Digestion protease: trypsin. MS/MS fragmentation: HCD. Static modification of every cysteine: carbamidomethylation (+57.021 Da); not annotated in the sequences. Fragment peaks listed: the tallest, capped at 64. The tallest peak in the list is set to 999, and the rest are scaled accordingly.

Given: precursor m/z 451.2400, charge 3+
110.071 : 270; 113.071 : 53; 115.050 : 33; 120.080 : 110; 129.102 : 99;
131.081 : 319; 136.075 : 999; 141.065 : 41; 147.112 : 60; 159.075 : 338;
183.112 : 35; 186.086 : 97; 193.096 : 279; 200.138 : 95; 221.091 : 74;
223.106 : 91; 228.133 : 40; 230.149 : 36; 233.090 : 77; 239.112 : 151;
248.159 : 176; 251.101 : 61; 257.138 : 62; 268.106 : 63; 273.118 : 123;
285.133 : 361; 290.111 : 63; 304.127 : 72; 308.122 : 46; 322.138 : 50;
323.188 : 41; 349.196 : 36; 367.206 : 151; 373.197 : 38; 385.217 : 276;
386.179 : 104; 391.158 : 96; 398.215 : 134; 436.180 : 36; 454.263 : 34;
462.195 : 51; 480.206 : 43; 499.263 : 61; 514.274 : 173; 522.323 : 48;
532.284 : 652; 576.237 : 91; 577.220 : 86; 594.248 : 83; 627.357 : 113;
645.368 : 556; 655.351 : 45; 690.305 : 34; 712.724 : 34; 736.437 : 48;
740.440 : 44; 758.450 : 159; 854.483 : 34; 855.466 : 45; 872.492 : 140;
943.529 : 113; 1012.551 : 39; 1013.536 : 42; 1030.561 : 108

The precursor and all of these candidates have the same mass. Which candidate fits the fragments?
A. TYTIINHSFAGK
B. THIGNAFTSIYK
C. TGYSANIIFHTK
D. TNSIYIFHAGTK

C, TGYSANIIFHTK.

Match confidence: 90%
Fragment assignments: 147.112 [y1+] | 248.159 [y2+] | 385.217 [y3+] | 532.284 [y4+] | 645.368 [y5+] | 323.188 [y5++] | 758.450 [y6+] | 872.492 [y7+] | 943.529 [y8+] | 1030.561 [y9+] | 159.075 [b2+] | 322.138 [b3+] | 480.206 [b5+] | 594.248 [b6+] | 129.102 [y1-H2O+] | 230.149 [y2-H2O+] | 367.206 [y3-H2O+] | 514.274 [y4-H2O+] | 627.357 [y5-H2O+] | 740.440 [y6-H2O+] | 854.483 [y7-H2O+] | 855.466 [y7-NH3+] | 1012.551 [y9-H2O+] | 1013.536 [y9-NH3+] | 141.065 [b2-H2O+] | 304.127 [b3-H2O+] | 391.158 [b4-H2O+] | 462.195 [b5-H2O+] | 576.237 [b6-H2O+] | 577.220 [b6-NH3+] | 690.305 [b7-NH3+] | 131.081 [a2+] | 186.086 [internal-AN] | 193.096 [internal-GY-CO] | 200.138 [internal-NI-CO] | 221.091 [internal-GY] | 223.106 [internal-YS-CO] | 228.133 [internal-NI] | 233.090 [internal-YS-H2O] | 239.112 [internal-HT] | 251.101 [internal-YS] | 257.138 [internal-FH-CO] | 273.118 [internal-SAN] | 285.133 [internal-FH] | 290.111 [internal-GYS-H2O] | 308.122 [internal-GYS] | 386.179 [internal-FHT] | 398.215 [internal-IFH] | 436.180 [internal-YSAN] | 499.263 [internal-IFHT] | 110.071 [imm. H] | 120.080 [imm. F] | 136.075 [imm. Y]